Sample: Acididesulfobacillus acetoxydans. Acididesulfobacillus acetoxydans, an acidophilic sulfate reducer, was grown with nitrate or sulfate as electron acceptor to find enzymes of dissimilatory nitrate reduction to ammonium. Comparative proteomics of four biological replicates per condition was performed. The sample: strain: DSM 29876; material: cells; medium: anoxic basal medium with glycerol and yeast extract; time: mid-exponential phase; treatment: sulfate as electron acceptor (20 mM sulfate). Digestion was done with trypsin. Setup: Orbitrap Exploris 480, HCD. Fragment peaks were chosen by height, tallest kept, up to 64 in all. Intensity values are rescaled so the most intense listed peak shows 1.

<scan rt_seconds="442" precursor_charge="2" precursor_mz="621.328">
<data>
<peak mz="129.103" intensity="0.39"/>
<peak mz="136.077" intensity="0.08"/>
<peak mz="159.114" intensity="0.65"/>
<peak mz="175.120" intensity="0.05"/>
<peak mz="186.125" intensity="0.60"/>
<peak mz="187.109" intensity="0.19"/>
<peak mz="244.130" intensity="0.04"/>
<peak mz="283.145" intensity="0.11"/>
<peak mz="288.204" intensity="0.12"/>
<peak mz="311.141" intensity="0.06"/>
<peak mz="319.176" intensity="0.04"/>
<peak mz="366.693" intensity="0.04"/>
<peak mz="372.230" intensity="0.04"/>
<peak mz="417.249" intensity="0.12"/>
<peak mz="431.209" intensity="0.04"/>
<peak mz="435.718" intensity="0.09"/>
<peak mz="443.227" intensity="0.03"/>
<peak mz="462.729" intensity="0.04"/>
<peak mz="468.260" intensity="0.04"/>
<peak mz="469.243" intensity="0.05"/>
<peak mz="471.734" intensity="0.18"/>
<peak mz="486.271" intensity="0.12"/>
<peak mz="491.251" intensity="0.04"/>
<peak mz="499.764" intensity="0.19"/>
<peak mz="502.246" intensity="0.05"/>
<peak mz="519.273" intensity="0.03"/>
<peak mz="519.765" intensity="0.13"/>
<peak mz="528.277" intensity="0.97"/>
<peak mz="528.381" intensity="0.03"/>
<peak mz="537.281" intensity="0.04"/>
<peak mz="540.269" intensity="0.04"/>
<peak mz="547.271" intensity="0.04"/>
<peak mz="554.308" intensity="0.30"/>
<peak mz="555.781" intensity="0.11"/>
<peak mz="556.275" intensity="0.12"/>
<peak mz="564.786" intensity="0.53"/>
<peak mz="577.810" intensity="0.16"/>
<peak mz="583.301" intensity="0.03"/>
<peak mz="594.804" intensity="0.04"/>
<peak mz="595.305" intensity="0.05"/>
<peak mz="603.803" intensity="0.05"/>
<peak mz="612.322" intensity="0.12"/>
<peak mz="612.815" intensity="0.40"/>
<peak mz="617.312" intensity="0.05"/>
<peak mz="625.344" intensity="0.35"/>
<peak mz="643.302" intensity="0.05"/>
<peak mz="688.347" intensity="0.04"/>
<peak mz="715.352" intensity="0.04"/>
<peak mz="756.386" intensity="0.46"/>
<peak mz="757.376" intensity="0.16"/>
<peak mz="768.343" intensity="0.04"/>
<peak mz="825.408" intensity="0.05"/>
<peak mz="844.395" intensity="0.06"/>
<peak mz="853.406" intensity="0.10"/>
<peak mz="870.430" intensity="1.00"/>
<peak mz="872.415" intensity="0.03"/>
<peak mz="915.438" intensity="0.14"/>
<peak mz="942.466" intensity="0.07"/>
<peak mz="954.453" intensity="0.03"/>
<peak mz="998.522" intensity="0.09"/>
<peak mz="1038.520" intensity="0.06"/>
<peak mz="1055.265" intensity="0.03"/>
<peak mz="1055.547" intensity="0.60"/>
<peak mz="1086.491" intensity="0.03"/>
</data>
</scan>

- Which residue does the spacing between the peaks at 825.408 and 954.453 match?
  Observed 129.045, residue mass 129.043, matched to glutamate (E).

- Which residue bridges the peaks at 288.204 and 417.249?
  Here the gap is 129.045, a match for glutamate (E) with its residue mass of 129.043.

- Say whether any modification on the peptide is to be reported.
  None.

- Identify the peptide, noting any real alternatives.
  SVGKNMAHERI (almost certain)

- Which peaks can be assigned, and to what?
  288.204	y(2)+
417.249	y(3)+
554.308	y(4)+
625.344	y(5)+
756.386	y(6)+
870.430	y(7)+
435.718	y(7)++
998.522	y(8)+
499.764	y(8)++
1055.547	y(9)+
528.277	y(9)++
577.810	y(10)++
187.109	b(2)+
244.130	b(3)+
372.230	b(4)+
486.271	b(5)+
617.312	b(6)+
688.347	b(7)+
825.408	b(8)+
954.453	b(9)+
555.781	b(10)++
537.281	y(4)-NH3+
853.406	y(7)-NH3+
491.251	y(8)-NH3++
1038.520	y(9)-NH3+
519.273	y(9)-H2O++
519.765	y(9)-NH3++
468.260	b(5)-H2O+
469.243	b(5)-NH3+
547.271	b(10)-NH3++
159.114	a(2)+
612.322	parent-H2O++
612.815	parent-NH3++
186.125	int GK
431.209	int GKNM

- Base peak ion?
  The peak at m/z 870.430 is y(7)+: the last 7 residues (NMAHERI), charge 1+.

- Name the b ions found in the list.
  b2, b3, b4, b5, b6, b7, b8, b9 and b10.